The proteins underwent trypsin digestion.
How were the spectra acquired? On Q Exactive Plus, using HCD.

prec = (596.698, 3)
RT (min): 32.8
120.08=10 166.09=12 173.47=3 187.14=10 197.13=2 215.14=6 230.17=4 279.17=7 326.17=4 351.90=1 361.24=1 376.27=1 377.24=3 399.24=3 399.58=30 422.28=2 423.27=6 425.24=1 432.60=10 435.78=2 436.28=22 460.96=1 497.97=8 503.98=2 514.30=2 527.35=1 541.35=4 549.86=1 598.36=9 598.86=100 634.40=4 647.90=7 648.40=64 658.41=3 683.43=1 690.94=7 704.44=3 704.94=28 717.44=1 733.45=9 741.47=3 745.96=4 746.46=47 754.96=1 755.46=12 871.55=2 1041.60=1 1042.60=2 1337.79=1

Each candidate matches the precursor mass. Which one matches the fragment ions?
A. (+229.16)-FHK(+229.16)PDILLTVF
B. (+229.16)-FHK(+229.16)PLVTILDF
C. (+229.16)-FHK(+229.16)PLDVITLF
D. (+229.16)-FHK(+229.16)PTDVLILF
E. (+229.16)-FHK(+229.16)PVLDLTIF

C, that is, (+229.16)-FHK(+229.16)PLDVITLF. The number of matched b and y ions is 6 for A, 6 for B, 11 for C, 7 for D and 9 for E.

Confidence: 99%
Peak identities: 120.08 immonium F; 166.09 y(1); 187.14 int(IT-CO); 197.13 int(IT-H2O); 215.14 int(IT); 230.17 cleaved tag; 279.17 y(2); 326.17 int(PLD); 377.24 b(1); 425.24 int(PLDV); 436.28 b(3) 2+; 514.30 b(2); 541.35 b(5) 2+; 598.86 b(6) 2+; 648.40 b(7) 2+; 683.43 int(K(+229.16)PLD); 704.94 b(8) 2+; 746.46 b(9)-H2O 2+; 755.46 b(9) 2+; 871.55 b(3)